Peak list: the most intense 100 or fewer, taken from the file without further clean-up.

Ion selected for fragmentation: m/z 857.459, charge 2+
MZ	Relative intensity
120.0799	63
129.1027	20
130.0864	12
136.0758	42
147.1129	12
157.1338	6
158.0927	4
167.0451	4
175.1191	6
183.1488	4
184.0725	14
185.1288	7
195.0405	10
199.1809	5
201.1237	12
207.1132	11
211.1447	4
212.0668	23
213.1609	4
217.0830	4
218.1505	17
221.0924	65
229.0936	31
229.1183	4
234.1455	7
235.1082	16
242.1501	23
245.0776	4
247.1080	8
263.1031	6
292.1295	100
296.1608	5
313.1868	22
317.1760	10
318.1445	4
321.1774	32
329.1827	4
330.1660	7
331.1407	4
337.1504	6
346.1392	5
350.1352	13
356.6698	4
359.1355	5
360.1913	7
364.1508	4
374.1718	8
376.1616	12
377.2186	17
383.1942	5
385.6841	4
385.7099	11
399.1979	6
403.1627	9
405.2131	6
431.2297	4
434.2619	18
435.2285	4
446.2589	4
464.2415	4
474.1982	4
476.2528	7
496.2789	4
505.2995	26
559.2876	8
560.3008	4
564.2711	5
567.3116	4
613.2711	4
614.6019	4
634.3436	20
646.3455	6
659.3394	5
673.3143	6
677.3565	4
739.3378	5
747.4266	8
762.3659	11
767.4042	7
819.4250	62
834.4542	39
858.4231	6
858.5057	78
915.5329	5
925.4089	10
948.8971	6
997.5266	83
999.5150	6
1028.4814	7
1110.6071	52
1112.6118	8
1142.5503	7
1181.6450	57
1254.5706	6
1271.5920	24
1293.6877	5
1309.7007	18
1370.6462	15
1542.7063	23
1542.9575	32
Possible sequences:
* YGALQALYSIEALSSK	0.99
Modifications: none; Monoisotopic mass: 1712.8985 Da; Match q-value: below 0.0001; Observed mass: 1712.903 Da; Order taken from the database: Y1-G2
What each peak is:
129.1027  y1-H2O
130.0864  y1-NH3
136.0758  imm(Y)
147.1129  y1
157.1338  AL-CO internal
185.1288  AL internal
201.1237  SI internal
221.0924  b2
234.1455  y2
242.1501  LQ internal
292.1295  b3
313.1868  ALQ internal
321.1774  y3
330.1660  SIE internal
377.2186  a4
405.2131  b4
434.2619  y4
476.2528  QALY internal
505.2995  y5
634.3436  y6
646.3455  y12-H2O 2+
747.4266  y7
834.4542  y8
997.5266  y9
1110.6071  y10
1181.6450  y11
1309.7007  y12

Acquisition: Sample conditions: organism: Treponema phagedenis; material: cell pellet. The sample was digested using trypsin. Analysis was carried out on Q Exactive.